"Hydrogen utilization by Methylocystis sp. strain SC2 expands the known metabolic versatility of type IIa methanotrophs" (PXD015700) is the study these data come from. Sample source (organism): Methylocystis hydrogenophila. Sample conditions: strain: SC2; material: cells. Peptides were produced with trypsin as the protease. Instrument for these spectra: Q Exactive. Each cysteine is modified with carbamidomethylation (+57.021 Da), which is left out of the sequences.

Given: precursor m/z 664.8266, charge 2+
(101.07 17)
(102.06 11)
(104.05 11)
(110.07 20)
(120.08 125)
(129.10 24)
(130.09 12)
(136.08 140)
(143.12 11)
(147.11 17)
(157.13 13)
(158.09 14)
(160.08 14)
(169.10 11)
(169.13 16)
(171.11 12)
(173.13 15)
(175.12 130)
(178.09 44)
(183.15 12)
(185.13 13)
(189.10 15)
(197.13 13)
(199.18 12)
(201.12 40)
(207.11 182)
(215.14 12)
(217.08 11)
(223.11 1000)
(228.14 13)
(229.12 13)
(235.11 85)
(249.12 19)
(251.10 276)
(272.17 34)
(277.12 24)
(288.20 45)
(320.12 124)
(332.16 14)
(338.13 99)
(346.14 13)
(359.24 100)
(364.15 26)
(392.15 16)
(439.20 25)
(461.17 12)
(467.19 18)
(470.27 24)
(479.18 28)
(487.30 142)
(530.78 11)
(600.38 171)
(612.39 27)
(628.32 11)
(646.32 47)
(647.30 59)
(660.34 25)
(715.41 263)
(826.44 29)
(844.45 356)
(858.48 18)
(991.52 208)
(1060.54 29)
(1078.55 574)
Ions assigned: 175.12 (y1 +R), 288.20 (y2 +L), 359.24 (y3 +A), 487.30 (y4 +Q), 600.38 (y5 +I), 715.41 (y6 +D), 844.45 (y7 +E), 991.52 (y8 +F), 1078.55 (y9 +S), 251.10 (b2 +SY), 338.13 (b3 +S), 158.09 (y1-NH3), 470.27 (y4-NH3), 826.44 (y7-H2O), 1060.54 (y9-H2O), 530.78 (y9-H2O^2), 320.12 (b3-H2O), 467.19 (b4-H2O), 223.11 (a2), 157.13 (internal-AL-CO), 185.13 (internal-AL), 201.12 (internal-DI-CO), 207.11 (internal-SF-CO), 229.12 (internal-DI), 235.11 (internal-SF), 249.12 (internal-FE-CO), 277.12 (internal-FE), 346.14 (internal-SFE-H2O), 364.15 (internal-SFE), 392.15 (internal-FED), 479.18 (internal-SFED), 101.07 (Imm-Q), 102.06 (Imm-E), 120.08 (Imm-F), 136.08 (Imm-Y)
Candidate: SYSFEDIQALR
Match confidence: firm, 99%
Modified residues: none | Theoretical neutral mass: 1327.6408 Da | Error: -1.6 ppm | Backbone bonds with an ion: 9 of 10 | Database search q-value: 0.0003 | Protein: Plasmid partitioning protein RepA (repA, A0ABX6ENY1) | Protein positions: 72-82 | Residues whose order the peaks leave open: S1-Y2